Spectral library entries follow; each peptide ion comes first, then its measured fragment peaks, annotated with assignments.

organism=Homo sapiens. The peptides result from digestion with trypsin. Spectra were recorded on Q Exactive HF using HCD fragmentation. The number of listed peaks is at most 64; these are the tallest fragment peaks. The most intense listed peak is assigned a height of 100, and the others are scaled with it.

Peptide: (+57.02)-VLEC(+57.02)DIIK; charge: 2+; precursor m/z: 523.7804
104.071	5	?
120.081	4	?
122.081	3	?
127.087	3	?
129.102	100	a1
130.087	5	y1-NH3
132.081	2	?
133.060	3	?
134.081	4	?
136.076	5	?
147.113	7	y1
157.097	3	b1
162.076	3	?
167.081	4	?
169.170	3	?
175.119	6	?
177.102	11	?
185.092	6	?
185.128	3	?
197.165	5	?
201.123	2	?
213.123	2	?
215.139	2	?
219.311	4	?
230.150	3	?
242.186	28	a2
250.118	2	?
258.144	3	?
260.197	5	y2
266.150	2	?
270.182	3	b2
272.186	20	?
273.189	29	?
301.186	3	?
365.232	3	?
365.732	4	?
373.281	2	y3
387.096	4	int. EC(+57.02)D-H2O
389.147	3	int. C(+57.02)DI
389.699	2	?
405.107	5	int. EC(+57.02)D
418.210	2	?
421.198	5	?
425.216	2	?
448.288	3	?
470.793	3	?
472.185	4	?
500.181	2	?
514.288	3	?
518.193	7	int. LEC(+57.02)D
563.293	5	?
631.276	3	?
648.342	5	y5
676.379	3	?
681.333	5	?
683.449	7	?
745.329	4	?
759.375	3	y6-H2O
763.411	7	?
777.382	17	y6
784.492	9	?
862.488	3	?
890.465	11	y7
949.503	4	?
Match confidence: 0.90